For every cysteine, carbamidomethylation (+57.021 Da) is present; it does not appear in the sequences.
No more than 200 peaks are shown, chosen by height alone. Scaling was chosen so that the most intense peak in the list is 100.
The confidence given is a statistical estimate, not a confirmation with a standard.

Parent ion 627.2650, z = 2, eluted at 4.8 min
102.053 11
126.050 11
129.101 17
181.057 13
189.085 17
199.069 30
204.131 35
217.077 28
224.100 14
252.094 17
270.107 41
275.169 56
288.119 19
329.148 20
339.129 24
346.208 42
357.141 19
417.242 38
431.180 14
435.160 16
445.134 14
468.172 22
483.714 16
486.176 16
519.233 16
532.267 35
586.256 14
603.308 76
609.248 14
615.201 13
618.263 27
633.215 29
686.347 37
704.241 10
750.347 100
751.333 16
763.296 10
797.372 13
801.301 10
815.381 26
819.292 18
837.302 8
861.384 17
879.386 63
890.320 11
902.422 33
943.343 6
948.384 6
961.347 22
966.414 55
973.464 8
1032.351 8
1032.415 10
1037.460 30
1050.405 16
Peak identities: y8 750.347, y7 603.308, y9 879.386, y3 275.169, y10 966.414, y4 346.208, b3-H2O 270.107, y5 417.242, y8-CH4SO 686.347, y6 532.267, y2 204.131, y10-CH4SO 902.422, b2-H2O 199.069, y11 1037.460, b6-H2O 633.215, b2 217.077, precursor-H2O^2 618.263, b10-H2O 961.347, ADAA internal 329.148, b4-H2O 357.141, b3 288.119, b8-H2O 819.292, y1-H2O 129.101, a2 189.085, y9-H2O 861.384, y10^2 483.714, b5-H2O 486.176, y11^2 519.233, b11 1050.405, a1 102.053, b9-H2O 890.320, b7-H2O 704.241, b8 837.302
Candidate sequences:
  ESASEM(+15.99)ADAAAGK - 90%
Theoretical neutral mass: 1252.5241 Da | Precursor mass error: -6.9 ppm | Explained intensity: 77% | Cleavages seen: 10 of 12 | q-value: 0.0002 | Observed mass: 1252.515 Da | Residues the ladder does not order: E1-S2, G12-K13

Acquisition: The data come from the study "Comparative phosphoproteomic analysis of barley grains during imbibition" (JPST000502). Recorded for this sample: organism: Hordeum vulgare; strain: Golden Promise; material: embryo; extract: phosphopeptide enrichment (HAMMOC, titania). Enzyme used for proteolysis: trypsin. The instrument was TripleTOF 5600.